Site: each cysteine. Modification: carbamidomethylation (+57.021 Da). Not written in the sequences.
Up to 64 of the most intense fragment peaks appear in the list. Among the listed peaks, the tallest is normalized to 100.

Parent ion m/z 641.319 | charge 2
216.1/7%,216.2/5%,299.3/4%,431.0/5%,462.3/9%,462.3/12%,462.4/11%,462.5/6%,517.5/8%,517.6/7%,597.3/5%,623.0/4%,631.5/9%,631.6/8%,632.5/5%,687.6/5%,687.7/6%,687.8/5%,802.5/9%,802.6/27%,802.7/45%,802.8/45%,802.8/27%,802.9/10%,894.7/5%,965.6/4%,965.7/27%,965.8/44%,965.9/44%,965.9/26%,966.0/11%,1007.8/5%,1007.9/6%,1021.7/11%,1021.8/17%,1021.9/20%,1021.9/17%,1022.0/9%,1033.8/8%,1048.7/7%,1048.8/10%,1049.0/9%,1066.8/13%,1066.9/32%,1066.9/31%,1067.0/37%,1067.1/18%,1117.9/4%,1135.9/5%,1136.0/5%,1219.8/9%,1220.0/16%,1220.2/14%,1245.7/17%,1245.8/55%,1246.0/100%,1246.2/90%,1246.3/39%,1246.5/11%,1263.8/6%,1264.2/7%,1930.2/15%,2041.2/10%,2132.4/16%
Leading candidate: NTTYN(+0.98)GIEIQK
Reliability: strong, 85%
PTMs: deamidation on N5
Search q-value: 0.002
Neutral mass: 1280.623 Da
Residues the ladder does not order: N1-T2, G6-I7
Fragment ions: b2 (216.2); b3-H2O (299.3); b4-H2O (462.3); y4 (517.5); y6 (687.7); y7 (802.8); b8 (894.7); y8 (965.9); b9 (1007.9); y9-H2O (1048.8); y9 (1067.0); b10-H2O (1117.9); b10 (1136.0)

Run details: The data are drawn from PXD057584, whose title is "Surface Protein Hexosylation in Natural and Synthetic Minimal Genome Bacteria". The study's record names Mycoplasmoides genitalium G37 and Mycoplasma mycoides subsp. capri str. GM12. Sample details: strain: JCVI-Syn3A; material: membrane-enriched cell fraction; genotype: synthetic minimal genome; medium: SP4 medium with 3 mg/mL maltose; time: stationary phase; extract: trypsin/Lys-C digest, C18 cleanup. The proteins were cleaved with trypsin. MS/MS acquired on LTQ Orbitrap Velos Pro. Fragment tolerance: 0.5 m/z.